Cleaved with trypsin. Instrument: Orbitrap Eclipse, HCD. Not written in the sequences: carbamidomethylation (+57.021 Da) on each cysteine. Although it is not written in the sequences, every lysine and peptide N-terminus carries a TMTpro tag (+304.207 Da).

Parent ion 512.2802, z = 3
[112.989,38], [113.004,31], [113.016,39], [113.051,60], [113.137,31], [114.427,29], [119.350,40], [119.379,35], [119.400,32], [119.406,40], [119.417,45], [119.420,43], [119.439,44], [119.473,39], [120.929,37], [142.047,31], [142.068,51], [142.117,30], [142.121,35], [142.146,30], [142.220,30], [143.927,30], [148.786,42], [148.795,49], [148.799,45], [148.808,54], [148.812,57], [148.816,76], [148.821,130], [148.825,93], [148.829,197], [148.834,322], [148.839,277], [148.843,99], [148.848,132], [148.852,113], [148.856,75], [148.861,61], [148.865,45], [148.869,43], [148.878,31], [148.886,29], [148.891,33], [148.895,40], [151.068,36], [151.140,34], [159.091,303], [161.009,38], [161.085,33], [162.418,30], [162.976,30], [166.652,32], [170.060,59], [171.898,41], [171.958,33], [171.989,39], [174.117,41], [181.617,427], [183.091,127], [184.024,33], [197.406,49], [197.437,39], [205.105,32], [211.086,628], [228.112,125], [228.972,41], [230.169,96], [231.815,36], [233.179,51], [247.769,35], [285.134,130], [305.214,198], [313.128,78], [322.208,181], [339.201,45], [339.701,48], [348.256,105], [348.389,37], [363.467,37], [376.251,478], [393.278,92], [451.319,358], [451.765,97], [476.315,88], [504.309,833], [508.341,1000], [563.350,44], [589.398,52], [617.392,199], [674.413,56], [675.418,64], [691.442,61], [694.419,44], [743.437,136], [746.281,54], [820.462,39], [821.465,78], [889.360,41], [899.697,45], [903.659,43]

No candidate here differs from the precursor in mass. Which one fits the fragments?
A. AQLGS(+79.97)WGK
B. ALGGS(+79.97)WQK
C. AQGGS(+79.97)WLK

A - AQLGS(+79.97)WGK.

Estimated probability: 99%
Fragment annotation: 159.091 = immonium W | 305.214 = cleaved tag | 339.201 = y3-NH3²⁺ | 348.256 = a1 | 376.251 = b1 | 451.319 = y1 | 476.315 = a2 | 504.309 = b2 | 508.341 = y2 | 589.398 = a3 | 617.392 = b3 | 674.413 = b4 | 694.419 = y3 | 743.437 = b5-H3PO4 | 820.462 = y5-H3PO4